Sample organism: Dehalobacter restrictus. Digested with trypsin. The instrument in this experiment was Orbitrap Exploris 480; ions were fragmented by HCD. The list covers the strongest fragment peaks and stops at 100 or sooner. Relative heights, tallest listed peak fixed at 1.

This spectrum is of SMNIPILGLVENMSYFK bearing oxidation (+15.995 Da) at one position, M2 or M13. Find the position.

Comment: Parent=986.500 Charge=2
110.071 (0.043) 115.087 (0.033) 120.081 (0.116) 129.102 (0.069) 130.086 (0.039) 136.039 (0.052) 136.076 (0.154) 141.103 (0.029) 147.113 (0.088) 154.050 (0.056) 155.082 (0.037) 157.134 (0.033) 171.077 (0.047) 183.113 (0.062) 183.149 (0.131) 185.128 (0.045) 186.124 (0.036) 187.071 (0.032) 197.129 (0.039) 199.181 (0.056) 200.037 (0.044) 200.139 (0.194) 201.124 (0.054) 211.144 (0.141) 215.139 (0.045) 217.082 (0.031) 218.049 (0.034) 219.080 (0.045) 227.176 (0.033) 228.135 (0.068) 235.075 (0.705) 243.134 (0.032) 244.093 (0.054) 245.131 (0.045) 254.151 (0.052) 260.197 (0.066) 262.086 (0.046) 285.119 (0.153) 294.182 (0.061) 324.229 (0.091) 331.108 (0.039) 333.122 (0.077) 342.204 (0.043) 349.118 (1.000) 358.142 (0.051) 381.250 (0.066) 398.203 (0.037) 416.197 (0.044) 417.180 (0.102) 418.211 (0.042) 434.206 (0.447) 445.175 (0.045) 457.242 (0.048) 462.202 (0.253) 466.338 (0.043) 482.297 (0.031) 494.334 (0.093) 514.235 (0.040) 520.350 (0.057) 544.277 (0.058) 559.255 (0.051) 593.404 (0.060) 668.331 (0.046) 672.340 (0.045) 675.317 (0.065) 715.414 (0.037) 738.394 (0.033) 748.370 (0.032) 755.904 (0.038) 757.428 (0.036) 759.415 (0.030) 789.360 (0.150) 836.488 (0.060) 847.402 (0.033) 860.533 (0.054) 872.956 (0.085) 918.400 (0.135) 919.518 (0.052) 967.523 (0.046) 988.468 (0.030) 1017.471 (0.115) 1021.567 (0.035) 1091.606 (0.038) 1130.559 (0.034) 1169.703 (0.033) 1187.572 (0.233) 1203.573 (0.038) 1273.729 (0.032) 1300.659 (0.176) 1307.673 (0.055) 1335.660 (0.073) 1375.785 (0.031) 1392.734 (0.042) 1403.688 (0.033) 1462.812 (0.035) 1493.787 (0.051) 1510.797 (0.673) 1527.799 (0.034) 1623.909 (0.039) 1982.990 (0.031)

Evidence: b2 at 235.075, b3 at 349.118 and y13 at 1510.797. Fits M2. Does not fit M13. The site is M2, and the peptide is written SM(ox)NIPILGLVENMSYFK.

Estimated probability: 99%
Peaks accounted for:
120.081: imm(F)
129.102: y1-H2O
130.086: y1-NH3
136.076: imm(Y)
147.113: y1
171.077: b2-CH4SO
183.149: IP-CO internal
199.181: IL-CO internal
200.139: NI-CO internal
211.144: IP internal
219.080: MS internal
227.176: IL internal
228.135: NI internal
235.075: b2
244.093: EN internal
262.086: M(ox)N internal
285.119: b3-CH4SO
294.182: y2
324.229: IPI internal
331.108: b3-H2O
333.122: NMS internal
342.204: LVE internal
349.118: b3
381.250: PILG internal
398.203: b4-CH4SO
434.206: a4
445.175: b4-NH3
457.242: y3
462.202: b4
494.334: PILGL internal
544.277: y4
559.255: b5
593.404: PILGLV internal
672.340: b6
675.317: y5
755.904: y13++
789.360: y6
918.400: y7
1017.471: y8
1130.559: y9
1187.572: y10
1300.659: y11
1510.797: y13